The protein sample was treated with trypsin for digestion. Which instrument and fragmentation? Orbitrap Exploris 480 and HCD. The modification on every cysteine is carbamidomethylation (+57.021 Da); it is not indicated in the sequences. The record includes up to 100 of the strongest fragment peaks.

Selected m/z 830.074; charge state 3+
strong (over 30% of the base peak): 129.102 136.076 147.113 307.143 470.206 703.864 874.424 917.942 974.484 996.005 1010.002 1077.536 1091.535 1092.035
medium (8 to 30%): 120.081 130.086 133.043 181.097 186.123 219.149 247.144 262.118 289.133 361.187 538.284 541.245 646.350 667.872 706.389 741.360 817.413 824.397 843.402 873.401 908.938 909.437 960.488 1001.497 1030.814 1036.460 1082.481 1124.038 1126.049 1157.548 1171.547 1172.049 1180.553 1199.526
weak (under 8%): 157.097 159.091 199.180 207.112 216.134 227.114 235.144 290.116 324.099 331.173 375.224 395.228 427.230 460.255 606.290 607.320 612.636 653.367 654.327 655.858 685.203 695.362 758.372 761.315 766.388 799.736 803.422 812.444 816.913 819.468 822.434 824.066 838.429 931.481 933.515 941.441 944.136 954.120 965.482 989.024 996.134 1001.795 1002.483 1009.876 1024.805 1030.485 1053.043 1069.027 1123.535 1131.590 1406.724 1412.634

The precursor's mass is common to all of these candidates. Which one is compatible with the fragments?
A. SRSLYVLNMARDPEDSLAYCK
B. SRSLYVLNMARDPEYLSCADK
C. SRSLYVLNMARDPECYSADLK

Answer: A
For the b and y ions, the match counts are 23 for A, 13 for B and 14 for C.

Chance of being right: 99%
Interpreted peaks:
y1+	147.113
y2+	307.143
y3+	470.206
y4+	541.245
y5+	654.327
y6+	741.360
y9+	1082.481
y16++	941.441
b3+	331.173
b5+	607.320
b6+	706.389
b7+	819.468
b8+	933.515
b11++	646.350
b12+	1406.724
b12++	703.864
b14++	816.913
b15++	874.424
b16++	917.942
b17++	974.484
b18++	1010.002
b19++	1091.535
b20++	1171.547
y1-H2O+	129.102
y1-NH3+	130.086
y2-H2O+	289.133
y2-NH3+	290.116
b2-NH3+	227.114
b4-NH3+	427.230
b16-H2O++	908.938
b17-H2O++	965.482
b18-NH3++	1001.497
parent-H2O+++	824.066
parent-NH3+++	824.397
internal YC	324.099
imm. C(cam)	133.043
imm. Y	136.076
b14++ iso1	817.413
b16-H2O++ iso1	909.437
b19++ iso1	1092.035
b20++ iso1	1172.049